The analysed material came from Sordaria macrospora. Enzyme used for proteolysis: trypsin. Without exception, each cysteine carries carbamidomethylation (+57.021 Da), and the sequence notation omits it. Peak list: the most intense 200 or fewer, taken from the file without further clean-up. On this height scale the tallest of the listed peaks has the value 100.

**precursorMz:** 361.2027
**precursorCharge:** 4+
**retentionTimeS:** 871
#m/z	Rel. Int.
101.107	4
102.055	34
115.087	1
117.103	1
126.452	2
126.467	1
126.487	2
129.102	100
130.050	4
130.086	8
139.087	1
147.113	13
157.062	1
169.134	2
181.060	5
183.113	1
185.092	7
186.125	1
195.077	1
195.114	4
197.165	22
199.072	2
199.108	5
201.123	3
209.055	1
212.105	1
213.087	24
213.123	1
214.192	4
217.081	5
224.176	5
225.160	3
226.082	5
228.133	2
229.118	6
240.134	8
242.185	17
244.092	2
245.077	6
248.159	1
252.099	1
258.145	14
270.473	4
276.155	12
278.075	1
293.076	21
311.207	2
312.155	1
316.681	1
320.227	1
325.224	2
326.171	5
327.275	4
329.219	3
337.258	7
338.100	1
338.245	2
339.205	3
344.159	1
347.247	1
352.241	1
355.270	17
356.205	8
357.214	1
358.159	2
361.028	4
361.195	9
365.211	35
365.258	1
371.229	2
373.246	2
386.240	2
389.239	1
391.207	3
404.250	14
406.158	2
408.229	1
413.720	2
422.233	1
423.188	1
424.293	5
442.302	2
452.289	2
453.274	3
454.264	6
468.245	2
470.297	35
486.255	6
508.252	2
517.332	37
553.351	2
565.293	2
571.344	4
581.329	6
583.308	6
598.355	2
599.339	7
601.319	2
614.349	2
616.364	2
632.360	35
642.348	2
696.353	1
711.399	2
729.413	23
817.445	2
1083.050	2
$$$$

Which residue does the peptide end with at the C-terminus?
Lysine, symbol K.

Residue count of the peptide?
The peptide has 12 residues.

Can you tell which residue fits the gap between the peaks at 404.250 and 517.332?
The match is leucine or isoleucine (L/I): gap 113.082, residue mass 113.084.

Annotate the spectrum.
101.107 a1, 102.055 imm E, 129.102 y1-H2O, 130.086 y1-NH3, 147.113 y1, 169.134 b3-H2O²⁺, 185.092 internal PD-CO, 201.123 internal LD-CO, 212.105 internal NP, 213.087 internal PD, 214.192 a2, 217.081 internal DE-CO, 224.176 b2-H2O, 225.160 b2-NH3, 226.082 internal EN-H2O, 229.118 internal LD, 242.185 b2, 244.092 internal EN, 245.077 internal DE, 258.145 y2-H2O, 276.155 y2, 316.681 y5²⁺, 326.171 internal PDL, 327.275 a3, 337.258 b3-H2O, 338.245 b3-NH3, 355.270 b3, 356.205 y6-H2O²⁺, 357.214 internal DLK, 358.159 internal LDE, 365.211 y6²⁺, 371.229 internal LKE, 386.240 y3-H2O, 404.250 y3, 413.720 y7-NH3²⁺, 422.233 y7²⁺, 442.302 a4, 452.289 b4-H2O, 453.274 b4-NH3, 454.264 internal PDLK, 470.297 b4, 486.255 internal DLKE, 517.332 y4, 571.344 a5, 581.329 b5-H2O, 583.308 internal PDLKE, 599.339 b5, 614.349 y5-H2O, 632.360 y5, 696.353 b6-NH3, 711.399 y6-H2O, 729.413 y6

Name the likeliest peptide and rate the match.
KILDENPDLKEK
Chance of being right: 0.99

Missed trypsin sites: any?
The sequence shows 2: after K1 and K10.

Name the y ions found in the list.
y1, y2, y3, y4, y5, y6 and y7.

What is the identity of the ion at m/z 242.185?
At m/z 242.185: b2, corresponding to the first 2 residues (KI), charge 1+.